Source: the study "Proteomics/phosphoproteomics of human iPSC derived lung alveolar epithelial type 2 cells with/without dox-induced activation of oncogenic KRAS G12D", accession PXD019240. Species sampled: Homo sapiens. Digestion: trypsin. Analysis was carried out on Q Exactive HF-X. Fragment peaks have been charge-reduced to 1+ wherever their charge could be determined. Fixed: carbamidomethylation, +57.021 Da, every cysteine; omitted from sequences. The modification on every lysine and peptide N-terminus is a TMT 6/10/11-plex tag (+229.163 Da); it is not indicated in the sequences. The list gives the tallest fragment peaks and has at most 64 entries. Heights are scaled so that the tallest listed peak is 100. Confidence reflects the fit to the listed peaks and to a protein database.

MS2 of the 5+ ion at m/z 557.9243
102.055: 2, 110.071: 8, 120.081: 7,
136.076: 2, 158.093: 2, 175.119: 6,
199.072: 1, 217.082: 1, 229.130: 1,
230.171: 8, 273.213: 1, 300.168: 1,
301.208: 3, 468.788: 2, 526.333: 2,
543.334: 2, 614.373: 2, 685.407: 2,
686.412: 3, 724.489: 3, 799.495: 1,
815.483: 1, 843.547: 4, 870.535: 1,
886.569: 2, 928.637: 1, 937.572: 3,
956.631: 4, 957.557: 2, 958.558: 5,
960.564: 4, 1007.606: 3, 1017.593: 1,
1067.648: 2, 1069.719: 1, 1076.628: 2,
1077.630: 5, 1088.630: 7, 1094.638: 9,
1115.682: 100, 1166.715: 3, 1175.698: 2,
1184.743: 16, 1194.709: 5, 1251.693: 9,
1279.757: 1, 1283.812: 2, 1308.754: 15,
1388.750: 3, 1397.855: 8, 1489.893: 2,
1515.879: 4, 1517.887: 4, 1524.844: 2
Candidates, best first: {"AGQKLIDVNHYAKDEVAAR": 0.99}
PTMs: only the fixed ones
Formula: C115[13C]12H208N31[15N]3O35
Theoretical neutral mass: 2784.5855 Da
Mass error: -0.1 ppm
Share of listed intensity explained: 33%
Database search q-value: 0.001
Order not shown by the fragments: G2-K4, K13-A18
Ion assignments: 102.055 [E immonium] | 110.071 [H immonium] | 136.076 [Y immonium] | 158.093 [y1-NH3] | 175.119 [y1] | 229.130 [y2-NH3] | 230.171 [intact tag] | 273.213 [a1] | 300.168 [y3-NH3] | 301.208 [b1] | 843.547 [b4] | 928.637 [a5] | 956.631 [b5] | 1017.593 [y7] | 1069.719 [b6] | 1088.630 [y8] | 1184.743 [b7] | 1251.693 [y9] | 1283.812 [b8] | 1388.750 [y10] | 1397.855 [b9] | 1517.887 [b10-NH3]